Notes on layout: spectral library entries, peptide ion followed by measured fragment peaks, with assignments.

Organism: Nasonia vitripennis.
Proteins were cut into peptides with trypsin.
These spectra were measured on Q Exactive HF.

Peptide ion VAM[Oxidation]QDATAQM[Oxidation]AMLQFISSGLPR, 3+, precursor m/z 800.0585
<pre>
171.112;6% "b2",
175.118;15% "y1",
201.123;26% "int. IS",
217.135;7%,
219.080;10% "int. AM[Oxidation]",
229.118;14%,
242.149;19% "int. LQ",
255.145;14% "y2-17",
272.171;66% "y2",
276.100;12% "int. M[Oxidation]Q",
318.147;9% "b3",
344.143;8%,
347.137;13% "int. AM[Oxidation]Q",
385.256;9% "y3",
393.674;8%,
442.277;26% "y4",
444.280;26%,
446.203;6% "b4",
455.174;10%,
462.162;7% "int. AM[Oxidation]QD",
466.252;6%,
466.705;8%,
519.217;6%,
529.309;34% "y5",
531.219;8%,
531.714;6%,
540.227;76%,
561.228;9% "b5",
566.738;6%,
575.746;31%,
616.340;95% "y6",
630.359;6%,
632.265;19% "b6",
634.250;6%,
641.265;7%,
715.300;11% "b7-18",
729.424;79% "y7",
733.312;15% "b7",
786.341;11% "b8-18",
804.356;13% "b8",
805.381;6%,
834.439;6%,
835.367;10%,
876.492;100% "y8",
898.451;11%,
931.502;19%,
932.397;20% "b9",
946.555;6%,
955.959;7%,
986.520;6%,
987.529;14% "y9-17",
988.513;7%,
1004.551;88% "y9",
1029.498;10%,
1079.437;13% "b10",
1087.010;24%,
1117.636;55% "y10",
1133.468;6% "b11-17",
1150.484;23% "b11",
1151.509;20%,
1248.679;21% "y11",
1281.521;15% "b12",
1319.722;14% "y12",
1729.725;6%
</pre>
Probability correct: 99%

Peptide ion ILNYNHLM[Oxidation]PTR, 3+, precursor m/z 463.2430
<pre>
102.055;11%,
110.071;21% "imm. H",
120.081;100%,
129.102;33%,
130.086;6%,
136.075;26% "imm. Y",
147.113;12%,
175.119;26% "y1",
183.113;4%,
199.180;83% "a2",
201.123;4%,
211.106;5%,
219.149;5%,
227.174;21% "b2",
228.134;6%,
232.140;6%,
244.129;4%,
250.119;21%,
278.114;14%,
284.234;8%,
319.697;10%,
342.207;13%,
353.702;6% "y6-64(2+)",
360.197;14%,
373.218;36% "y3",
385.701;11% "y6(2+)",
393.230;6%,
410.725;4% "y7-64(2+)",
418.139;4%,
440.322;6%,
442.722;14% "y7(2+)",
456.255;30% "y4-64",
461.245;91%,
501.217;4%,
520.253;28% "y4",
524.254;16% "y8(2+)",
529.740;6%,
532.246;5%,
538.261;11%,
540.763;12%,
549.273;28% "y9-64(2+)",
554.365;20%,
560.313;70%,
560.404;4%,
564.253;5%,
569.342;22% "y5-64",
572.763;16% "y9-17(2+)",
581.276;43% "y9(2+)",
586.760;11%,
605.818;19% "y10-64(2+)",
614.303;4%,
633.338;22% "y5",
637.816;20% "y10(2+)",
642.300;5%,
655.413;15%,
683.407;63%,
706.398;22% "y6-64",
707.382;28%,
770.396;18% "y6",
802.479;10%,
820.439;16% "y7-64",
821.429;6%,
830.476;31%,
884.441;6% "y7"
</pre>
Probability correct: 99%

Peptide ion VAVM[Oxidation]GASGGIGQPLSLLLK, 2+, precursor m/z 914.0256
<pre>
129.102;15% "y1-18",
130.086;8% "y1-17",
136.075;16%,
143.118;7% "a2",
147.112;18% "y1",
159.091;11%,
166.086;14%,
171.112;30% "b2",
175.119;10%,
183.113;7%,
199.180;10% "int. LL-28",
200.139;9%,
205.063;16% "int. M[Oxidation]G",
225.160;8%,
227.175;9% "int. LL",
228.134;7% "int. GGI",
247.110;18% "int. VM[Oxidation]",
248.107;7%,
260.197;17% "y2",
270.180;41% "b3",
276.101;17% "int. M[Oxidation]GA",
280.166;7%,
304.131;11% "int. VM[Oxidation]G",
318.147;21% "int. AVM[Oxidation]",
346.141;10%,
373.280;24% "y3",
375.168;26% "int. AVM[Oxidation]G",
417.215;22% "b4",
446.203;31%,
474.238;7% "b5",
481.276;16% "b6-64",
486.362;13% "y4",
500.249;10%,
517.281;12% "a6",
524.347;10% "int. PLSLL",
542.280;8%,
545.275;17% "b6",
573.395;27% "y5",
590.256;10%,
689.329;9% "b8",
746.350;10% "b9",
779.442;16% "y16(2+)",
783.532;100% "y7",
831.435;8% "a10",
859.432;13% "b10",
882.024;7% "prec-64(2+)",
882.540;10%,
894.564;8% "y8-17",
945.448;7%,
968.612;85% "y9",
976.523;10%,
995.436;9%,
1044.509;18% "b12",
1081.707;18% "y10",
1082.695;7%,
1123.537;11%,
1138.720;26% "y11",
1195.749;59% "y12",
1270.601;19%,
1282.771;90% "y13",
1353.811;17% "y14",
1410.830;61% "y15",
1557.876;10% "y16",
1601.774;9%
</pre>
Probability correct: 99%

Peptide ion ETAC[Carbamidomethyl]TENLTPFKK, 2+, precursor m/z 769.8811
<pre>
110.071;14%,
129.102;69% "y1-18",
130.086;21% "y1-17",
133.043;22% "imm. C(cam)",
136.075;14%,
147.112;34% "y1",
157.097;13%,
175.119;20%,
185.091;10%,
185.165;23%,
199.180;26%,
203.102;9% "a2",
211.143;10%,
212.102;10%,
213.087;25% "b2-18",
227.174;13%,
231.096;11% "b2",
238.118;10%,
248.160;9%,
256.165;48%,
272.122;10%,
275.207;16% "y2",
284.124;17% "b3-18",
301.150;12%,
373.225;20% "int. PFK",
454.191;10%,
501.263;20%,
519.328;100% "y4",
586.213;16%,
605.327;18%,
605.662;19%,
605.994;10%,
619.319;18% "y10(2+)",
620.380;23% "y5",
654.837;23% "y11(2+)",
679.316;10%,
705.359;16% "y12(2+)",
737.362;13%,
737.842;12%,
751.856;12%,
752.369;15%,
760.370;11%,
760.872;44% "prec-18(2+)",
800.404;10%,
847.508;21% "y7",
848.499;14%,
851.361;15%,
857.438;18%,
901.373;11% "b8-18",
919.508;10%,
947.396;12%,
972.465;19%,
976.545;26% "y8",
1011.394;35%,
1043.498;17%,
1077.588;53% "y9",
1107.421;15%,
1114.535;12%,
1171.422;30%,
1220.536;10%,
1237.617;25% "y10",
1284.517;15%,
1308.660;18% "y11",
1314.610;12%
</pre>
Probability correct: 99%

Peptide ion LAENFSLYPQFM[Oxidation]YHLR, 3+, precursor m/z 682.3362
<pre>
147.113;13%,
157.133;33% "a2",
159.092;8%,
166.061;7%,
173.128;13%,
175.119;21% "y1",
183.113;7%,
183.149;24%,
185.128;29% "b2",
185.165;27%,
187.144;23%,
199.107;10%,
199.180;10%,
201.087;7%,
201.123;17%,
211.144;13%,
213.159;16%,
215.138;16%,
223.154;9%,
226.118;19%,
234.123;12%,
244.093;10%,
244.129;64%,
251.149;31%,
261.156;8%,
262.117;11%,
288.204;10% "y2",
315.129;8% "int. AEN",
330.182;10%,
331.140;8%,
364.233;8%,
522.275;11% "y8-64(2+)",
554.272;62% "y8(2+)",
560.807;14%,
588.330;11% "y4",
635.803;18% "y9(2+)",
637.340;24%,
688.278;13%,
713.381;8%,
735.366;10% "y5",
736.381;9%,
763.398;100%,
809.399;7% "y12(2+)",
818.439;11%,
819.420;7%,
821.444;8%,
844.365;23%,
876.482;9%,
882.423;20% "y6",
924.421;8%,
935.484;18%,
943.465;8%,
957.455;16% "y15-18(2+)",
973.533;83%,
1010.487;8% "y7",
1043.541;41% "y8-64",
1070.539;9%,
1106.588;10%,
1107.540;70% "y8",
1120.603;15%,
1149.602;13%,
1150.582;25%,
1206.603;9% "y9-64",
1270.608;14% "y9"
</pre>
Probability correct: 99%

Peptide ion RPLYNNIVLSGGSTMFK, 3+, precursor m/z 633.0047
<pre>
136.076;42% "imm. Y",
147.113;20% "y1",
157.133;41%,
159.091;10%,
169.133;11%,
171.112;8%,
175.119;25% "b3-18(2+)",
185.128;28%,
185.165;18% "int. IV-28",
187.144;11%,
197.129;8%,
200.139;11% "int. NI-28",
201.123;11% "int. LS",
207.112;16%,
213.158;10% "int. IV",
215.140;10%,
228.134;9% "int. NI",
235.106;11%,
244.092;12%,
267.108;9%,
294.181;11% "y2",
367.242;9% "b3",
378.179;8%,
379.700;27% "b6(2+)",
425.219;9% "y3",
436.244;9% "b7(2+)",
526.267;8% "y4",
548.274;9%,
603.361;20%,
613.298;8% "y5",
615.329;16%,
644.350;16% "b5",
663.308;8%,
670.319;11% "y6",
716.451;8%,
717.441;8%,
727.342;32% "y7",
730.401;9% "a6",
741.373;8% "b6-17",
746.393;12%,
756.412;8%,
758.393;100% "b6",
761.367;12%,
780.926;12%,
814.373;54% "y8",
817.493;19%,
818.497;22%,
833.970;7%,
843.489;18%,
844.482;8%,
849.429;8%,
859.470;9%,
871.477;49% "b7",
897.949;58%,
927.460;51% "y9",
930.582;13%,
931.581;16%,
942.552;10% "a8",
966.480;9%,
967.499;9%,
970.548;31% "b8",
1026.526;26% "y10",
1031.496;7%,
1038.543;13%
</pre>
Probability correct: 99%